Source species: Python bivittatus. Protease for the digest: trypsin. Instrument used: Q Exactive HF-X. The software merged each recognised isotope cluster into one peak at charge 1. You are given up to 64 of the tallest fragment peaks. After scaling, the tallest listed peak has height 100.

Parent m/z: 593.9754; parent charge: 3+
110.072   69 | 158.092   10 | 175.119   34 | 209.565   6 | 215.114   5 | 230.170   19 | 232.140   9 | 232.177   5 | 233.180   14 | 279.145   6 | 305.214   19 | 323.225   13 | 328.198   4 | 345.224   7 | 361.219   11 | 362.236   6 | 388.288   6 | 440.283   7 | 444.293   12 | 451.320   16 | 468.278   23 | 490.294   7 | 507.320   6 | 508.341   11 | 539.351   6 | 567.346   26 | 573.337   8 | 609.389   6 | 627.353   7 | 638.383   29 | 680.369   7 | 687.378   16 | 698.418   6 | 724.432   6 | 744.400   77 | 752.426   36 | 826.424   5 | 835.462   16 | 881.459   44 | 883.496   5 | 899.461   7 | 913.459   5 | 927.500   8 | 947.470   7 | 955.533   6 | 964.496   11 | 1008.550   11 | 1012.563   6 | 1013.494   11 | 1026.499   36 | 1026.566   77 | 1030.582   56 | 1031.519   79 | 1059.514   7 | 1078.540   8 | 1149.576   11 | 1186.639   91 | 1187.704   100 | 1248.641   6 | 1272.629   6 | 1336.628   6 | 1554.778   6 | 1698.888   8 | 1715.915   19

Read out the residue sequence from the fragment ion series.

Precursor m/z 593.9754, charge 3+, neutral mass 1778.904 Da.

Start at 19.018 (water plus a proton) and follow the y series from the C-terminus:
y1 175.119: +156.101 = R
y2 232.140: +57.021 = G
y3 345.224: +113.084 = L/I
y4 444.293: +99.069 = V
y5 573.337: +129.044 = E
y6 687.378: +114.041 = N
y7 744.400: +57.022 = G
y8 881.459: +137.059 = H
MH+ minus the last y ion: 898.45 = an open gap

b ladder (N-terminus first), start = proton (1.007):
b1 468.278: +467.271 = Y with the terminal +304.21
b2 567.346: +99.068 = V
b3 638.383: +71.037 = A
b4 752.426: +114.043 = N
b5 899.461: +147.035 = M(+15.99)
b? 1336.628: +437.167 = an open gap

The spectrum matches [+304.2071]-YVANM[+15.9949]HGNEVLGR, whose calculated mass is 1778.906 Da. The mass differences alone cannot distinguish L from I.

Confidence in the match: confident
Labelled peaks: 744.400 -> y7, 110.072 -> imm H, 881.459 -> y8, 752.426 -> b4, 175.119 -> y1, 638.383 -> b3, 567.346 -> b2, 468.278 -> b1, 305.214 -> cleaved tag, 687.378 -> y6, 835.462 -> b5-CH4SO, 444.293 -> y4, 964.496 -> y9-CH4SO, 1149.576 -> y11-CH4SO, 158.092 -> y1-NH3, 232.140 -> y2, 1078.540 -> y10-CH4SO, 573.337 -> y5, 899.461 -> b5, 345.224 -> y3, 440.283 -> a1, 1272.629 -> b9-CH4SO, 539.351 -> a2, 1248.641 -> y12-CH4SO, 724.432 -> a4, 1336.628 -> b9, 215.114 -> y2-NH3, 328.198 -> y3-NH3